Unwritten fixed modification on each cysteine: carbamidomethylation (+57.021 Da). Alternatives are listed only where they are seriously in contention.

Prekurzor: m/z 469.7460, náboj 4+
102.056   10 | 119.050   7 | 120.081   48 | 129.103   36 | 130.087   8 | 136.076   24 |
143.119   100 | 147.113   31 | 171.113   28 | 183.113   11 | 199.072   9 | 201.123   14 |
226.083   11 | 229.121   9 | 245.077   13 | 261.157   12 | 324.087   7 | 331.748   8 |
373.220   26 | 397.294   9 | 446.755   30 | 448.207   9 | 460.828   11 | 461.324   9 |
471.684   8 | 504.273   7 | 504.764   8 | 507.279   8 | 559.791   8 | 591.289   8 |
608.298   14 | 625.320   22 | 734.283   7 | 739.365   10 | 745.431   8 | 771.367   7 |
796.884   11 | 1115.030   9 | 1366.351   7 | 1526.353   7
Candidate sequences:
1) GLIDEVNQDFTNRINK (high, 99%)
Elemental formula: C80H130N24O28; Calculated mass: 1874.9486 Da; Share of listed intensity explained: 67%; Source protein: Fibrinogen alpha chain (FGA, P02671); Protein positions: 72-87; Taxon: Homo sapiens; Measured neutral mass: 1874.955 Da
Assignments: Imm-E at 102.056; Imm-F at 120.081; y1-H2O at 129.103; y1-NH3 at 130.087; a2 at 143.119; y1 at 147.113; b2 at 171.113; internal ID-CO at 201.123; internal ID at 229.121; internal DE at 245.077; y2 at 261.157; y6²⁺ at 373.220; y7²⁺ at 446.755; y8²⁺ at 504.273; y9-NH3²⁺ at 559.791; y10²⁺ at 625.320; y6 at 745.431; y13²⁺ at 796.884

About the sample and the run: The sample material stems from Homo sapiens. Conditions of this sample: material: colorectal tissue, microdissected cells (FFPE); clinical group: adenoma. Proteins were digested with trypsin. Ion dissociation was performed by HCD.